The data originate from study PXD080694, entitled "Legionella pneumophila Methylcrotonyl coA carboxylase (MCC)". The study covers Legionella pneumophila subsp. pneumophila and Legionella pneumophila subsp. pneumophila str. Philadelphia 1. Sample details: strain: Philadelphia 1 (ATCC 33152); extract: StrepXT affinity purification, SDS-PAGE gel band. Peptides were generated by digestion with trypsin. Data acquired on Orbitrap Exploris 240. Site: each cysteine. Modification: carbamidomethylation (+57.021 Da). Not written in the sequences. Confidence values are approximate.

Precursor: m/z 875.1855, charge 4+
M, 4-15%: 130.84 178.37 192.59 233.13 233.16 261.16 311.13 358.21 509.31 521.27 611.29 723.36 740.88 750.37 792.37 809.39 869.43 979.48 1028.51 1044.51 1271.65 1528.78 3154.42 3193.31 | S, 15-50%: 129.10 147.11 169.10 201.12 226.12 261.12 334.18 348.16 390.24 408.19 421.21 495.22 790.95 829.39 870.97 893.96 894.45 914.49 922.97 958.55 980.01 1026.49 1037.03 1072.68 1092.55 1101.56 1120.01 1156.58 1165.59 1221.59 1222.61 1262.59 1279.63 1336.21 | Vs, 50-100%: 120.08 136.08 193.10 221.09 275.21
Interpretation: GYISPYFINNQQNMSCELEHPFILLVDKK
ID confidence: 90%
Modified residues: only the fixed ones | Monoisotopic mass: 3496.7159 Da | Precursor error: -0.9 ppm | Backbone bonds with an ion: 12 of 28 | From protein: Chaperonin GroEL (groEL, Q5ZXP3)
Fragment assignments: 136.08 immonium Y, 193.10 a2, 221.09 b2, 120.08 immonium F, 275.21 y2, 914.49 y15++, 1037.03 y17++, 261.12 int(PY), 334.18 b3, 129.10 y1-H2O, 1072.68 y9, 201.12 int(IS), 1092.55 y18-NH3++, 408.19 int(PYF), 421.21 b4, 147.11 y1, 790.95 y13++, 390.24 y3, 348.16 int(SPY), 980.01 y16++, 870.97 y14++, 1156.58 y19-NH3++, 233.16 int(FI-CO), 233.13 int(PY-CO), 1028.51 y17-NH3++, 261.16 int(FI), 358.21 int(PFI), 521.27 int(PYFI)